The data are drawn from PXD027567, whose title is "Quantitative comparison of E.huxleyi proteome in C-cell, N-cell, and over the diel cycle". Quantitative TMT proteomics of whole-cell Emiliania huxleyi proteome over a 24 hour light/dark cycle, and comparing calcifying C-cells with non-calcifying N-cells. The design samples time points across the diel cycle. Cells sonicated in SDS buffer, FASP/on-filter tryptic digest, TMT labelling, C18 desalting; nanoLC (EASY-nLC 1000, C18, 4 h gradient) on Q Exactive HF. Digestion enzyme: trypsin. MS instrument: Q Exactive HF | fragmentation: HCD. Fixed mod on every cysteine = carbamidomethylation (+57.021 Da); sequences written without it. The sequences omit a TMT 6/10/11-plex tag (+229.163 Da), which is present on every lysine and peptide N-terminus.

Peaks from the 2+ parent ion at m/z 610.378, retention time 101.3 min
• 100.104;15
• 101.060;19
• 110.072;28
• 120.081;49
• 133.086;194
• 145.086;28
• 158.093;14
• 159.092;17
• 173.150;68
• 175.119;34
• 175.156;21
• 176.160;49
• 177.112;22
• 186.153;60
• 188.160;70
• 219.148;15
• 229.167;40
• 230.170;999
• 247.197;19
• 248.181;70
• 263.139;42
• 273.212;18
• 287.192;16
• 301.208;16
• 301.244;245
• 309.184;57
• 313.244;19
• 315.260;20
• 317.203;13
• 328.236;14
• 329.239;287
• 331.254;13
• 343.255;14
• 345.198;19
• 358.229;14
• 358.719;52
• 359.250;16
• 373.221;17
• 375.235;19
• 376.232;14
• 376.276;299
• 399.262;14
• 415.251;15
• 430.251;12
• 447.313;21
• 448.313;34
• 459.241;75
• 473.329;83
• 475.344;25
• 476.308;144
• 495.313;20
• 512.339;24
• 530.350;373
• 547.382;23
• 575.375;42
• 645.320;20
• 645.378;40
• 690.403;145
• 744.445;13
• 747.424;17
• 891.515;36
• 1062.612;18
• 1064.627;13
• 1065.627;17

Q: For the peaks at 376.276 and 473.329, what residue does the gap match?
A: Taking the difference yields 97.053, in agreement with proline (P), residue mass 97.053.

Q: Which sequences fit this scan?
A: VFVDGPK, high, 99%

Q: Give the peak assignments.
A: 376.276 is y1, 473.329 is y2, 530.350 is y3, 645.378 is y4, 744.445 is y5, 891.515 is y6, 329.239 is b1, 476.308 is b2, 575.375 is b3, 690.403 is b4, 747.424 is b5, 359.250 is y1-17, 512.339 is y3-18, 301.244 is a1, 448.313 is a2, 547.382 is a3, 120.081 is Imm-F, 230.170 is cleaved tag